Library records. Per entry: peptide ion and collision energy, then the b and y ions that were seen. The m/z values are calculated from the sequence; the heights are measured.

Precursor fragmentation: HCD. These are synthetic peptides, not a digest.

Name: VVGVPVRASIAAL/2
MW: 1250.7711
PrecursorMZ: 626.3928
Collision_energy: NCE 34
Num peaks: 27
132.10 13 y1
199.14 55 b2
203.14 15 y2
256.17 100 b3
274.18 1 y3
354.23 1 b7²⁺
355.23 9 b4
387.26 1 y4
389.75 1 b8²⁺
433.27 1 b9²⁺
449.28 1 y9²⁺
452.29 1 b5
489.81 1 b10²⁺
525.33 1 b11²⁺
527.32 1 y11²⁺
701.43 1 y7
707.46 1 b7
778.49 1 b8
800.50 1 y8
865.53 4 b9
897.55 98 y9
978.61 4 b10
996.62 1 y10
1049.65 8 b11
1053.64 31 y11
1120.68 4 b12
1152.71 2 y12

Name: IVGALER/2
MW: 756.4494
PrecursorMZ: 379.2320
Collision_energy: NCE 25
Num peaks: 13
175.12 4 y1
213.16 14 b2
244.65 1 y4²⁺
270.18 1 b3
273.16 1 y5²⁺
304.16 1 y2
322.69 1 y6²⁺
341.22 1 b4
417.25 3 y3
454.30 1 b5
488.28 2 y4
545.30 100 y5
644.37 18 y6

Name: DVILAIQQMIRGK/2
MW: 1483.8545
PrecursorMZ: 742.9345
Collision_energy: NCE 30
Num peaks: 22
147.11 6 y1
204.13 7 y2
215.10 57 b2
328.19 91 b3
360.24 22 y3
441.27 43 b4
473.32 6 y4
487.28 10 y8²⁺
512.31 56 b5
522.80 23 y9²⁺
579.34 42 y10²⁺
604.36 17 y5
625.39 11 b6
635.89 40 y11²⁺
732.42 36 y6
860.48 83 y7
881.51 4 b8
973.56 76 y8
1012.55 4 b9
1044.60 100 y9
1157.68 58 y10
1270.77 9 y11

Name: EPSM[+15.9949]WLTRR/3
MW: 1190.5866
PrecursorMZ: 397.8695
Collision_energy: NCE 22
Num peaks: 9
166.11 1 y2²⁺
175.12 3 y1
216.64 9 y3²⁺
227.10 1 b2
273.18 21 y4²⁺
366.22 60 y5²⁺
439.74 24 y6²⁺
483.25 100 y7²⁺
531.78 3 y8²⁺

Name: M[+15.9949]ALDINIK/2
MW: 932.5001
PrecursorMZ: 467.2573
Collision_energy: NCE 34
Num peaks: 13
147.11 64 y1
219.08 45 b2
260.20 40 y2
332.16 22 b3
358.22 5 y6²⁺
374.24 56 y3
447.19 15 b4
487.32 61 y4
560.27 3 b5
602.35 100 y5
674.32 2 b6
715.43 63 y6
786.47 28 y7